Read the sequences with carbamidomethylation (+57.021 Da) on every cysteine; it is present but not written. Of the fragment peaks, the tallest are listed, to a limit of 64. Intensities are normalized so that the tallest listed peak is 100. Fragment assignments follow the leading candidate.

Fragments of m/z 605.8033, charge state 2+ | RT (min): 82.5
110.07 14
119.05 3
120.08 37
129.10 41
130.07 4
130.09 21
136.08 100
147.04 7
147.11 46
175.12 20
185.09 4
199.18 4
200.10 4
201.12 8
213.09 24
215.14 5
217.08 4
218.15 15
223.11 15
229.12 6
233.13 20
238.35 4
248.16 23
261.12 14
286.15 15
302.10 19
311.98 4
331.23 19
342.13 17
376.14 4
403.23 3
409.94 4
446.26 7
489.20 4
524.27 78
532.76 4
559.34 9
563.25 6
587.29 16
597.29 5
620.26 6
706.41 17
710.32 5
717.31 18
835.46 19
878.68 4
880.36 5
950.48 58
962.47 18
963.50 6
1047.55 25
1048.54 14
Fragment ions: y1 +K (147.11); y2 +A (218.15); y3 +I (331.23); y4 +D (446.26); y5 +L (559.34); y6 +F (706.41); y7 +E (835.46); y8 +D (950.48); y9 +P (1047.55); y9 2+ (524.27); b2 +YP (261.12); b3 +D (376.14); b7 (880.36); y1-H2O (129.10); y1-NH3 (130.09); y2-NH3 (201.12); a2 (233.13); parent-NH3 2+ (597.29); int(PD-CO) (185.09); int(PD) (213.09); int(LD) (229.12); int(PDE) (342.13); int(PDEF) (489.20); int(PDEFLD) (717.31); imm. F (120.08); imm. Y (136.08)
Match: YPDEFLDIAK, 99%
Mods: none | Molecular formula: C57H83N11O18 | Monoisotopic mass: 1209.5918 Da | Precursor error: +0.2 ppm | Share of listed intensity explained: 73% | Bond coverage: 9 of 9 | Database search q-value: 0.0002 | Measured neutral mass: 1209.592 Da | Order taken from the database: none

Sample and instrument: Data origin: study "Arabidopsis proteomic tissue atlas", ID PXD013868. Sampled organism(s): Arabidopsis thaliana. Experimental condition: strain: Columbia-0; genotype: wild type. Protein cleavage by trypsin. Mass spectrometer: Q Exactive HF. Fragmentation method: HCD.